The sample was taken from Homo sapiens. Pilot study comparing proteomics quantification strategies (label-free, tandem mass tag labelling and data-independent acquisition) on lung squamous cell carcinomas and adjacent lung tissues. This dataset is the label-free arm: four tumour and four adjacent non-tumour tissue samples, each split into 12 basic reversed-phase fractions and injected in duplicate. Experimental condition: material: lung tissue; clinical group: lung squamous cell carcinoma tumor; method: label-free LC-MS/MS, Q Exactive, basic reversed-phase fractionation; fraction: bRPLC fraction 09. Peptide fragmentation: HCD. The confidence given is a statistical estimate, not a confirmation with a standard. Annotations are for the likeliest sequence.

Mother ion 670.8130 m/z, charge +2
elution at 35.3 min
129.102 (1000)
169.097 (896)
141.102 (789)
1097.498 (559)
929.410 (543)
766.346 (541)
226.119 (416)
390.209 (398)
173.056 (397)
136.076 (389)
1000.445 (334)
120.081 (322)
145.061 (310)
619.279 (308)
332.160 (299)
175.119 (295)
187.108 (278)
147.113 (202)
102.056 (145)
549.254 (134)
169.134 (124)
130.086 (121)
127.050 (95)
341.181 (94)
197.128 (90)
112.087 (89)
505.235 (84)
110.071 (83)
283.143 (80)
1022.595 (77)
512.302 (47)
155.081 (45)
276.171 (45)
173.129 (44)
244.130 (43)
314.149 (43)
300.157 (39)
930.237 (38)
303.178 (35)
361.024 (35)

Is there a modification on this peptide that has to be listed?
Yes, it carries carbamylation on the N-terminus.

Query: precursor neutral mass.
That works out to 1339.611 Da: (m/z − 1.00728) × 2.

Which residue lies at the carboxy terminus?
Arginine, written R.

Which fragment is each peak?
175.119: y1 +R
303.178: y2 +Q
390.209: y3 +S
505.235: y4 +D
619.279: y5 +N
766.346: y6 +F
929.410: y7 +Y
1000.445: y8 +A
1097.498: y9 +P
549.254: y9^2
145.061: b1 +[Carbamyl]-T
244.130: b2 +V
341.181: b3 +P
226.119: b2-H2O
141.102: internal PA-CO
169.097: internal PA
169.134: internal VP-CO
197.128: internal VP
332.160: internal PAY
112.087: Imm-R-NH3
120.081: Imm-F
136.076: Imm-Y

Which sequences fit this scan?
[Carbamyl]-TVPAYFNDSQR (99%)

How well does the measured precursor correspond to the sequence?
From the calculated m/z, 670.8151, an error of -3.2 ppm follows.

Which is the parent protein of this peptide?
Heat shock-related 70 kDa protein 2 (HSPA2, P54652), residues 146 to 156 (shared; other genes: 6).

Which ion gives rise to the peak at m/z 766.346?
You are looking at y6 at m/z 766.346, which corresponds to the last 6 residues (FNDSQR), charge 1+.